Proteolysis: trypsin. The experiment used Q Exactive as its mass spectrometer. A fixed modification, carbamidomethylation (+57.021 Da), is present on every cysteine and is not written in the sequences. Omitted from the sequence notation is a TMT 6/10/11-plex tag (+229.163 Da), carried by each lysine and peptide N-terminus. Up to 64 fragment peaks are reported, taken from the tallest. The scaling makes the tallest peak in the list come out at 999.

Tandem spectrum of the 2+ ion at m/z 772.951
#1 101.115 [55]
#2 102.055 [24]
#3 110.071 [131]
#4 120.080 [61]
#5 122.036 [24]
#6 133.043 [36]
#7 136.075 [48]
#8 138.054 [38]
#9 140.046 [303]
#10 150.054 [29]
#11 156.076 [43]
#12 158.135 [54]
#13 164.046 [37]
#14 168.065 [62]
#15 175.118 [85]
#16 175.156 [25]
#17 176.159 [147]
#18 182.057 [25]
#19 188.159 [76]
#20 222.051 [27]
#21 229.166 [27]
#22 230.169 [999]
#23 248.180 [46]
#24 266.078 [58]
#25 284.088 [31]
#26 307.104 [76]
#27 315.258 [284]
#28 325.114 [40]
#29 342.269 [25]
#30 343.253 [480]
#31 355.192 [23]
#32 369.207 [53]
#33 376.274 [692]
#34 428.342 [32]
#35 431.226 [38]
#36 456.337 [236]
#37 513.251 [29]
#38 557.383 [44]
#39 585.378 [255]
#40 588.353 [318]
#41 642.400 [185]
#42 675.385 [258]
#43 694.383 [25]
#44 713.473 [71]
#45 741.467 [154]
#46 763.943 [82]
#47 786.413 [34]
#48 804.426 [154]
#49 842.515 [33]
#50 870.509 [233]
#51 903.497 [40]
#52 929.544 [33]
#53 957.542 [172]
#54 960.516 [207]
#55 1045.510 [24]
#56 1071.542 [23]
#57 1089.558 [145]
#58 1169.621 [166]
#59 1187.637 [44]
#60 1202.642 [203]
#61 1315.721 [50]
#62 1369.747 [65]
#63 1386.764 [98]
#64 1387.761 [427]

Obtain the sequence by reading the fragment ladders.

Converting the precursor at m/z 772.951 (2+) to neutral mass gives 1543.887 Da.

y series, read from the C-terminus, beginning at water plus a proton (19.018):
y1 376.274: +357.256 = K(+229.16)
y3 588.353: +212.079 = possibly D + P (order not shown)
y4 675.385: +87.032 = S
y5 804.426: +129.041 = E
y6 903.497: +99.071 = V
y7 960.516: +57.019 = G
y8 1089.558: +129.042 = E
y9 1202.642: +113.084 = L/I
Going from the last y ion to the whole peptide (MH+): 342.25 = L/I with the terminal +229.16

b ladder, read from the N-terminal end, beginning with a proton (1.007):
b1 343.253: +342.246 = L/I with the terminal +229.16
b2 456.337: +113.084 = L/I
b3 585.378: +129.041 = E
b4 642.400: +57.022 = G
b5 741.467: +99.067 = V
b6 870.509: +129.042 = E
b7 957.542: +87.033 = S
b9 1169.621: +212.079 = possibly D + P (order not shown)
Final b -> MH+ less water: 357.26 = K(+229.16)

Putting the steps together: LLEGVES<gap 212.079>K. This is not a full sequence. L stands for leucine or isoleucine, which have the same mass.

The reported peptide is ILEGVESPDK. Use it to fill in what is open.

PD weighs 212.080, for the gap of 212.079.
The peptide's calculated mass is 1543.886 Da.

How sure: almost certain, 99%
Matched peaks: 102.055: imm(E) | 230.169: whole tag | 315.258: a1+ | 343.253: b1+ | 376.274: y1+ | 428.342: a2+ | 456.337: b2+ | 557.383: a3+ | 585.378: b3+ | 588.353: y3+ | 642.400: b4+ | 675.385: y4+ | 713.473: a5+ | 741.467: b5+ | 763.943: precursor-H2O++ | 786.413: y5-H2O+ | 804.426: y5+ | 842.515: a6+ | 870.509: b6+ | 903.497: y6+ | 929.544: a7+ | 957.542: b7+ | 960.516: y7+ | 1071.542: y8-H2O+ | 1089.558: y8+ | 1169.621: b9+ | 1202.642: y9+